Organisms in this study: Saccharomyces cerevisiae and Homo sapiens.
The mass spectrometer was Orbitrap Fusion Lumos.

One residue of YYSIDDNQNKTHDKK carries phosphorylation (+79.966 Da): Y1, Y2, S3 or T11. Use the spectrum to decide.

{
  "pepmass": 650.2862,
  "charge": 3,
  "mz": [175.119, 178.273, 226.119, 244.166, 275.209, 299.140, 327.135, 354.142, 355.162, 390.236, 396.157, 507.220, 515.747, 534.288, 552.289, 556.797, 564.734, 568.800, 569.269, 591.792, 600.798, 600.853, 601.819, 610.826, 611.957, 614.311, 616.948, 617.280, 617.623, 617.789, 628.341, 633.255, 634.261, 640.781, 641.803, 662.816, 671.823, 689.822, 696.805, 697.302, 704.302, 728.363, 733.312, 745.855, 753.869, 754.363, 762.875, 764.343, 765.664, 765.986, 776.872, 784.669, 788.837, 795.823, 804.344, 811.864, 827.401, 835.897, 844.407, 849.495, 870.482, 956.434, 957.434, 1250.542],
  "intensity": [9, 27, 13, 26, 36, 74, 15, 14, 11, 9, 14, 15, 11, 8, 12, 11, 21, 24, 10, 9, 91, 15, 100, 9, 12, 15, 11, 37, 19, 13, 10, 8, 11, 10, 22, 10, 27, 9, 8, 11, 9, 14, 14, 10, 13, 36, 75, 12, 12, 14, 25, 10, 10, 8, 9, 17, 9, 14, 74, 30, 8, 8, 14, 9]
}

Ion evidence (b2 at 327.135 and y13 2+ at 811.864) fits S3, not Y2. b2 at 327.135 and y13 2+ at 811.864 can be matched with the modification on S3, but not with it on Y1. y10 2+ at 614.311, y11 2+ at 671.823 and y12 2+ at 728.363 can be matched with the modification on S3, but not with it on T11. Assigned site S3: YYS[Phospho]IDDNQNKTHDKK.

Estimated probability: 0.99
Identified fragments:
275.209 → y2
299.140 → a2
327.135 → b2
354.142 → int. THD
390.236 → y3
396.157 → b3-H3PO4
556.797 → y9 2+
614.311 → y10 2+
617.623 → prec-H3PO4 3+
628.341 → y5
671.823 → y11 2+
728.363 → y12 2+
762.875 → y13-H3PO4 2+
788.837 → b13-H3PO4 2+
811.864 → y13 2+
844.407 → y14-H3PO4 2+
870.482 → y7